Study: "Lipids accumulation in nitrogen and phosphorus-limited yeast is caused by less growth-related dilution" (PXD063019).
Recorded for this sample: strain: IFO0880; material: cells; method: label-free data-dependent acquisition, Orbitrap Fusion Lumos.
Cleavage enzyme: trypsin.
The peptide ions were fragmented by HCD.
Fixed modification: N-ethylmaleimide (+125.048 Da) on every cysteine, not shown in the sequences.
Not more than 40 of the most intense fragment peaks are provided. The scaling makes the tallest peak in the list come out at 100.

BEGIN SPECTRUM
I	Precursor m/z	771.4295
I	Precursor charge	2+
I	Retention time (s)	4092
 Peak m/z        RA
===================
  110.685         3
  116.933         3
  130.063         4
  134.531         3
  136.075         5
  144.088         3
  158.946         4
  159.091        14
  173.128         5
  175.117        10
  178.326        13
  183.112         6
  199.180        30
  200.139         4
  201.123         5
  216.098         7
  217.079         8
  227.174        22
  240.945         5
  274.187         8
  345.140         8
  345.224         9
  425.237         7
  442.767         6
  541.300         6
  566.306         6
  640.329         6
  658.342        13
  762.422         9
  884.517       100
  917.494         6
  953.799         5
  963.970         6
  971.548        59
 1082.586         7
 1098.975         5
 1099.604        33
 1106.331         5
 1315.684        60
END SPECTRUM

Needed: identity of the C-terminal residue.
It is arginine (R).

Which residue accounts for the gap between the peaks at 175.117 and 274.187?
A gap of 99.070 fits valine (V), residue mass 99.068.

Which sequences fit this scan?
1) ILSEQSPESLLAVR: 0.99

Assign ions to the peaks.
ion	m/z
int LS-CO	173.13
y(1)	175.12
int LS-H2O	183.11
a(2)	199.18
int LS	201.12
int QS	216.10
int SE	217.08
b(2)	227.17
y(2)	274.19
int SEQ	345.14
y(3)	345.22
b(4)-H2O	425.24
y(8)²⁺	442.77
y(10)-H2O²⁺	541.30
b(6)-H2O	640.33
b(6)	658.34
precursor-H2O²⁺	762.42
y(8)	884.52
y(9)	971.55
y(10)-NH3	1082.59
y(10)	1099.60
y(12)	1315.68

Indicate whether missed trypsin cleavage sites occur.
Count: 0.

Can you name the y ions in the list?
y1, y2, y3, y8, y9, y10 and y12.

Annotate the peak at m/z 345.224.
The identity of the m/z 345.224 peak is y(3): the last 3 residues (AVR), charge 1+.